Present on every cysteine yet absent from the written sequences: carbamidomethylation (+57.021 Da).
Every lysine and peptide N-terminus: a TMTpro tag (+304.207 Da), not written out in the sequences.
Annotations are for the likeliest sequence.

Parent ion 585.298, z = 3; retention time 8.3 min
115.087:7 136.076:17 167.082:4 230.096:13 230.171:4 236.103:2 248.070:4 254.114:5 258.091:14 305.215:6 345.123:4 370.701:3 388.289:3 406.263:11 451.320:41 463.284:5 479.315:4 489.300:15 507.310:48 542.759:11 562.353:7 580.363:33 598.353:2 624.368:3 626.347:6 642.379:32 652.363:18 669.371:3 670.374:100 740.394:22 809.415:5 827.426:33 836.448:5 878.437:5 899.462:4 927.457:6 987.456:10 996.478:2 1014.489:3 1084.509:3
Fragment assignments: 451.32 y1 +K; 580.36 y2 +E; 740.39 y3 +C; 370.70 y3++; 827.43 y4 +S; 987.46 y5 +C; 1084.51 y6 +P; 542.76 y6++; 406.26 b1 +T; 507.31 b2 +T; 670.37 b3 +Y; 927.46 b5 +PC; 1014.49 b6 +S; 562.35 y2-H2O; 809.42 y4-H2O; 489.30 b2-H2O; 652.36 b3-H2O; 996.48 b6-H2O; 479.32 a2; 642.38 a3; 899.46 a5; 230.10 PC-CO internal; 248.07 CS internal; 258.09 PC internal; 345.12 PCS internal; 136.08 Y immonium; 305.22 cleaved tag
Peptide: TTYPCSCEK (99%)
Modifications: only the fixed ones
Elemental formula: C62[13C]14H122N14[15N]4O24S2
Theoretical neutral mass: 1752.8672 Da
Explained intensity: 89%
Backbone bonds with an ion: 8 of 8
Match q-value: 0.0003
Taxon: Mus musculus
Measured neutral mass: 1752.872 Da
Residues the ladder does not order: none

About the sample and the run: Biological source: Mus musculus. Digestion was done with trypsin. Note that the data were acquired on Orbitrap Eclipse with HCD fragmentation.